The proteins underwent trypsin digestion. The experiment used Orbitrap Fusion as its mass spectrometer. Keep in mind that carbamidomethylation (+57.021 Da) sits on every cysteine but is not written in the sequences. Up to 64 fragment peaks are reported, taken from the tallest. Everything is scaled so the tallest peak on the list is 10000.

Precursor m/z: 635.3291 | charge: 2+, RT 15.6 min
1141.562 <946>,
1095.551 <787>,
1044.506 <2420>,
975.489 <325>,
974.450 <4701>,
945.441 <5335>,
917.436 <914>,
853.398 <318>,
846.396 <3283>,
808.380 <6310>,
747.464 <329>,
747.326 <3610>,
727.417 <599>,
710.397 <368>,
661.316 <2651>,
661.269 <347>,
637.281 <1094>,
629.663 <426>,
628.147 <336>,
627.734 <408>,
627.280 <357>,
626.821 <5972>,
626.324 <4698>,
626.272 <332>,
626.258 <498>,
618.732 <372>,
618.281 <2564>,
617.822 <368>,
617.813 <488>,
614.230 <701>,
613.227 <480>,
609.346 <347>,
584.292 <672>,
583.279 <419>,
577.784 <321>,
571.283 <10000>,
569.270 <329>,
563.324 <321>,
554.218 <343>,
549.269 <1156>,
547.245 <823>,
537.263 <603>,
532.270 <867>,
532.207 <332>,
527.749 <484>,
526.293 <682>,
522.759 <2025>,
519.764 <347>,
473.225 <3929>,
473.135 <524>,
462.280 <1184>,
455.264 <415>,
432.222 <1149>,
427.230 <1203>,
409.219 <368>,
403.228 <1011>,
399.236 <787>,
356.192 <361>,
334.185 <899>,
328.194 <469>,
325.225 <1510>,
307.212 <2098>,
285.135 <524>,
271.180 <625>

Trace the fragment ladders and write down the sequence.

Precursor neutral mass is 1268.644 Da (m/z 635.3291, charge state 2+).

The y ions, taken from the C-terminus, build up from water plus a proton (19.018):
y ion 403.228: +384.210 = a gap, left open
y ion 532.270: +129.042 = E
y ion 661.316: +129.046 = E
y ion 808.380: +147.064 = F
y ion 945.441: +137.061 = H
y ion 1044.506: +99.065 = V
y ion 1141.562: +97.056 = P
Subtract the last y ion from the whole peptide (MH+): 128.09 = K

b series (read from the N-terminus; start 1.007, a proton):
b ion 325.225: +324.218 = a gap, left open
b ion 462.280: +137.055 = H
b ion 609.346: +147.066 = F
b ion 1095.551: +486.205 = a gap, left open
Mass difference, last b ion to MH+ minus H2O: 156.09 = R

Between the cleavages of b 1095.551 and y 403.228, by the precursor mass: 228.12 = a gap consistent with D + L/I, or E + V

From these steps alone: KPVHFEE(228.12 Da)R.

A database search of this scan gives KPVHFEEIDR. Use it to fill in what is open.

Gap 228.12 -> ID (228.111)
The peptide's calculated mass is 1268.651 Da.

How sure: 0.99
Fragment annotation:
285.135	HF internal
307.212	b3-H2O+
325.225	b3+
334.185	PVH internal
403.228	y3+
462.280	b4+
473.225	y7++
522.759	y8++
532.270	y4+
571.283	y9++
609.346	b5+
626.324	p-H2O++
626.821	p-NH3++
661.316	y5+
808.380	y6+
945.441	y7+
1044.506	y8+
1095.551	b9+
1141.562	y9+